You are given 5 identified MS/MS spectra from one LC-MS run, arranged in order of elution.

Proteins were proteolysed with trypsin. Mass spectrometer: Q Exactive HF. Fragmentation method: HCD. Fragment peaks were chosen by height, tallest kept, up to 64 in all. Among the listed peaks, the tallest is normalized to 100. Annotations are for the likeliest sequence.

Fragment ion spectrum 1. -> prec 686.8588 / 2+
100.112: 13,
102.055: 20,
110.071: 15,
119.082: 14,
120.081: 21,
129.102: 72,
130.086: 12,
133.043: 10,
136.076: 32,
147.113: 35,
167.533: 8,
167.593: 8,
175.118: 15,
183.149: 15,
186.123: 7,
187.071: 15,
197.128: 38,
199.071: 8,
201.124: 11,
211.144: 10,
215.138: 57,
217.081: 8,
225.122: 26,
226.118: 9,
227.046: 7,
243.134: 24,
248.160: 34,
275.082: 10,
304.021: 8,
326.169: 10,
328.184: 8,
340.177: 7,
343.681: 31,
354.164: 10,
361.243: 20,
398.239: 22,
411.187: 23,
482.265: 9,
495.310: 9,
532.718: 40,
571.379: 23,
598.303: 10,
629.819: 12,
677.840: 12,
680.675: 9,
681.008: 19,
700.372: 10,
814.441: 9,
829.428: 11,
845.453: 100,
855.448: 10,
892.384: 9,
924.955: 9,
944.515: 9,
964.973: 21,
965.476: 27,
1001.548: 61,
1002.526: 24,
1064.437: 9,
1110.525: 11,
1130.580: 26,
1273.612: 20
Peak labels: 147.113 (y1 +K) | 248.160 (y2 +T) | 361.243 (y3 +I) | 571.379 (y5 +PI) | 845.453 (y7 +C[Carbamidomethyl]N) | 944.515 (y8 +V) | 1001.548 (y9 +G) | 1130.580 (y10 +E) | 243.134 (b2 +EL) | 129.102 (y1-H2O) | 130.086 (y1-NH3) | 225.122 (b2-H2O) | 354.164 (b3-H2O) | 411.187 (b4-H2O) | 102.055 (a1) | 215.138 (a2) | 133.043 (immonium C(cam))
Likeliest peptide: ELEGVC[Carbamidomethyl]NPIITK
Conf.: 0.98
Not ruled out: none found

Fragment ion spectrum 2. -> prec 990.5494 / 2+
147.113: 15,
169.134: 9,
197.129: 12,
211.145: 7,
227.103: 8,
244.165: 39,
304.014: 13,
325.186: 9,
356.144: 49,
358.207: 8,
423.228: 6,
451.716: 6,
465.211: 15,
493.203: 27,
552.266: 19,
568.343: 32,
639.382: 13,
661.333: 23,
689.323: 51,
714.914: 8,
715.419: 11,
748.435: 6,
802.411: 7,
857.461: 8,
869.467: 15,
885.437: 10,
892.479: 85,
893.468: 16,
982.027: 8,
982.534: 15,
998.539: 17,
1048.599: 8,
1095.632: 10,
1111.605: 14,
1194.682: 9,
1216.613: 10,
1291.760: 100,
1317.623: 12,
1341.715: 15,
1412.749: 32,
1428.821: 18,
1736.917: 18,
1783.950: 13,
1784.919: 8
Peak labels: 147.113 (y1 +K) | 244.165 (y2 +P) | 358.207 (y3 +N) | 568.343 (y5 +PL) | 639.382 (y6 +A) | 869.467 (y8 +TE) | 1095.632 (y10 +LL) | 1291.760 (y12 +PV) | 1428.821 (y13 +H) | 714.914 (y13++) | 1783.950 (y16 +PEE) | 892.479 (y16++) | 197.129 (b2 +VP) | 423.228 (b4 +PE) | 552.266 (b5 +E) | 689.323 (b6 +H) | 885.437 (b8 +PV) | 998.539 (b9 +L) | 1111.605 (b10 +L) | 1341.715 (b12 +TE) | 1412.749 (b13 +A) | 1736.917 (b16 +PLN) | 169.134 (a2) | 661.333 (a6) | 982.027 (prec-NH3++) | 211.145 (internal PL) | 227.103 (internal PE) | 325.186 (internal PLN) | 356.144 (internal PEE) | 493.203 (internal PEEH) | 715.419 (y13++ 13C) | 982.534 (prec-NH3++ 13C)
Likeliest peptide: VPPEEHPVLLTEAPLNPK
Conf.: 0.99
Not ruled out: none found

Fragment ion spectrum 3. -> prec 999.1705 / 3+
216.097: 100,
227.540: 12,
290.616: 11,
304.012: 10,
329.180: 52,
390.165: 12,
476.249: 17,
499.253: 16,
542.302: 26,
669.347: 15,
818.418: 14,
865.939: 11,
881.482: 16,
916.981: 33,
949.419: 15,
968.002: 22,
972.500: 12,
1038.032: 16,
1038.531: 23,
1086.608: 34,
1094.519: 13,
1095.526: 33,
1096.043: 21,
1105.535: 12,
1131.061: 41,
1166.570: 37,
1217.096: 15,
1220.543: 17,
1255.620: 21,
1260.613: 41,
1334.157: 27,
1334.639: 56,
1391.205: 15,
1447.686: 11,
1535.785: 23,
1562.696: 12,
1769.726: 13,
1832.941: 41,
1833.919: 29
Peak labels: 818.418 (y7) | 1094.519 (y9 +FE) | 1535.785 (y13) | 1832.941 (y16 +PTV) | 916.981 (y16++) | 1038.032 (y18++ +NQ) | 1095.526 (y19++ +D) | 1131.061 (y20++ +A) | 1166.570 (y21++ +A) | 1217.096 (y22++ +T) | 1334.157 (y24++ +FS) | 216.097 (b2 +SQ) | 329.180 (b3 +I) | 476.249 (b4 +F) | 1260.613 (b23++) | 972.500 (y17-NH3++) | 1038.531 (y18++ 13C)
Likeliest peptide: SQIFSTAADNQPTVTIQVFEGERPMTK
Conf.: 0.99
Not ruled out: none found

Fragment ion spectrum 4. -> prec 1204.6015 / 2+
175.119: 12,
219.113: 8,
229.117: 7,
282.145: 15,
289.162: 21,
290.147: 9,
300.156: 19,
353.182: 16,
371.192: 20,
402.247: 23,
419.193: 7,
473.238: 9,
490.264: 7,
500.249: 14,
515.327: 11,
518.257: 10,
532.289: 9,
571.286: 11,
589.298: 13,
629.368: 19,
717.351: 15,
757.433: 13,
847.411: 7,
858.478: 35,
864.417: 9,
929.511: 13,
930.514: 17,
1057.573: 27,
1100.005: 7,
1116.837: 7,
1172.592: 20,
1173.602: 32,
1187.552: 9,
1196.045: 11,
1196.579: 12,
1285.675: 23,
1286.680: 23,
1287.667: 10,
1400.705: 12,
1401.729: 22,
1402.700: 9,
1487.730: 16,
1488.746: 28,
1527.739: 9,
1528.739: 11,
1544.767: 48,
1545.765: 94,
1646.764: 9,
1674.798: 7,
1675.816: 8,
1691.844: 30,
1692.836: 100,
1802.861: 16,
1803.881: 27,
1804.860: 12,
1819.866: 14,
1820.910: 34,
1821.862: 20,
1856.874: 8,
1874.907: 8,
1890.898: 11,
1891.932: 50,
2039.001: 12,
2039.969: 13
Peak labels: 175.119 (y1 +R) | 289.162 (y2 +N) | 402.247 (y3 +L) | 515.327 (y4 +L) | 629.368 (y5 +N) | 757.433 (y6 +Q) | 858.478 (y7 +T) | 929.511 (y8 +A) | 1057.573 (y9 +Q) | 1172.592 (y10 +D) | 1285.675 (y11 +L) | 1400.705 (y12 +D) | 1487.730 (y13 +S) | 1544.767 (y14 +G) | 1691.844 (y15 +F) | 1819.866 (y16 +Q) | 1890.898 (y17 +A) | 229.117 (b2 +EV) | 300.156 (b3 +A) | 371.192 (b4 +A) | 518.257 (b5 +F) | 589.298 (b6 +A) | 717.351 (b7 +Q) | 864.417 (b8 +F) | 1527.739 (y14-NH3) | 1674.798 (y15-NH3) | 1802.861 (y16-NH3) | 282.145 (b3-H2O) | 353.182 (b4-H2O) | 500.249 (b5-H2O) | 571.286 (b6-H2O) | 847.411 (b8-NH3) | 490.264 (a5) | 219.113 (internal AF) | 290.147 (internal AAF) | 1286.680 (y11 13C) | 1488.746 (y13 13C) | 1528.739 (y14-NH3 13C) | 1675.816 (y15-NH3 13C)
Likeliest peptide: EVAAFAQFGSDLDQATQNLLNR
Conf.: 0.99
Not ruled out: none found

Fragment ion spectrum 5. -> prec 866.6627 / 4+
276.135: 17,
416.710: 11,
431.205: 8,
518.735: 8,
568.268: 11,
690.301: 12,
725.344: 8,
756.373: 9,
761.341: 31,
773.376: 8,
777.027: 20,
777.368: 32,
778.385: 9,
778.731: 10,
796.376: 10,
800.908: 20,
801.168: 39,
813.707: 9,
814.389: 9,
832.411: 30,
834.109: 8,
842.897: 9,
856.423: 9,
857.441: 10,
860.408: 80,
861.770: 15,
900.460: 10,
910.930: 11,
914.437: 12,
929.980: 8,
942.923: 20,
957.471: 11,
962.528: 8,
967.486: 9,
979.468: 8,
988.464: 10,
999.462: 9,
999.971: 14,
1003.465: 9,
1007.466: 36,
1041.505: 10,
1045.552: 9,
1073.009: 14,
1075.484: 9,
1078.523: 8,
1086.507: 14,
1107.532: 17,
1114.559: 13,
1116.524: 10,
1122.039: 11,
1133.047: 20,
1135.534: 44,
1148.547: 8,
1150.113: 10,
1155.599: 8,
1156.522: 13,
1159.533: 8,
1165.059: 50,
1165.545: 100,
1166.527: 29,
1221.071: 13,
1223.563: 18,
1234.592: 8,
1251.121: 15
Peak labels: 856.423 (y7) | 957.471 (y8 +T) | 1086.507 (y9 +E) | 1223.563 (y10 +H) | 942.923 (y17++) | 999.462 (y18++ +L) | 1073.009 (y19++ +F) | 1116.524 (y20++ +S) | 1165.059 (y21++ +P) | 777.027 (y21+++) | 690.301 (b5) | 761.341 (b6 +A) | 860.408 (b7 +V) | 1007.466 (b8 +F) | 1135.534 (b9 +Q) | 568.268 (b9++) | 1107.532 (y20-H2O++) | 1156.522 (y21-NH3++) | 725.344 (b12-NH3++) | 832.411 (a7) | 777.368 (y21+++ 13C) | 999.971 (y18++ 13C)
Likeliest peptide: FRC[Carbamidomethyl]PEAVFQPSFLGMESSGIHETTYNSIMK
Conf.: 0.90
Not ruled out: none found